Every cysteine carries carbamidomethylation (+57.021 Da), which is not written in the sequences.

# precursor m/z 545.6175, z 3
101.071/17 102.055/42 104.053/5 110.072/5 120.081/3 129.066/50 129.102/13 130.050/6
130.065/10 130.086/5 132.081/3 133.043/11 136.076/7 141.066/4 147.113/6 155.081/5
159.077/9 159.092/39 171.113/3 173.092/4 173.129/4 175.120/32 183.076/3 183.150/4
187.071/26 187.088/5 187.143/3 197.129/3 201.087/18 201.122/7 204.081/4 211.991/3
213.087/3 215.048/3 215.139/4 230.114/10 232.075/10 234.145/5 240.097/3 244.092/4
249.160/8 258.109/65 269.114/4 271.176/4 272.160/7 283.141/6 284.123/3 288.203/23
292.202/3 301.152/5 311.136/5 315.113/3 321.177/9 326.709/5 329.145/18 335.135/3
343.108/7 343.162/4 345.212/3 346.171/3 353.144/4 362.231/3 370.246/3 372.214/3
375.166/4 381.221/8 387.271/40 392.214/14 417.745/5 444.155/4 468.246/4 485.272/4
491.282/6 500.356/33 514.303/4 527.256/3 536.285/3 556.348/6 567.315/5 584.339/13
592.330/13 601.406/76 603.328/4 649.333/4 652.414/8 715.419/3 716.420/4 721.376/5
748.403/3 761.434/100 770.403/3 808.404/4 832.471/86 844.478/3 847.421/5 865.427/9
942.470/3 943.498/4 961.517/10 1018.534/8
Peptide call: KLDQVWGSETVASSK
Match confidence: highly likely
Other contenders: nothing close
Elemental formula: C71H115N19O25
Calculated mass: 1633.8312 Da
Share of listed intensity explained: 20%
Cleavages seen: 11 of 14
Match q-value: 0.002
Measured neutral mass: 1633.831 Da
Termini: one end was not made by the enzyme
Residues the ladder does not order: K1-Q4
Peak assignments: 101.071 Imm-Q, 102.055 Imm-E, 129.102 y1-H2O+, 130.086 y1-NH3+, 147.113 y1+, 159.092 Imm-W, 234.145 y2+, 321.177 y3+, 392.214 y4+, 468.246 b4-NH3+, 485.272 b4+, 491.282 y5+, 556.348 a5+, 567.315 b5-NH3+, 584.339 b5+, 592.330 y6+, 721.376 y7+, 808.404 y8+, 847.421 y9-H2O+, 865.427 y9+

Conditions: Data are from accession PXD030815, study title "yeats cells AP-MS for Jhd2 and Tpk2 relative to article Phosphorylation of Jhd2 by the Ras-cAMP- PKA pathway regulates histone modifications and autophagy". Organism of origin: Saccharomyces cerevisiae. The study asks how glucose availability, via the Ras-cAMP-PKA pathway, regulates histone H3K4 trimethylation through phosphorylation of the demethylase Jhd2 by the PKA subunit Tpk2. Affinity purification-mass spectrometry of tagged Jhd2 and Tpk2 from yeast was used to find interacting proteins and to map Jhd2 phosphorylation sites (S321, S340). Experimental condition: material: affinity-purified protein complexes from cell lysate; medium: YPD rich medium; time: grown to OD600 1.0; extract: anti-FLAG or IgG bead affinity purification, on-bead trypsin digest. Proteins were subjected to digestion with trypsin. Setup: Q Exactive HF, HCD.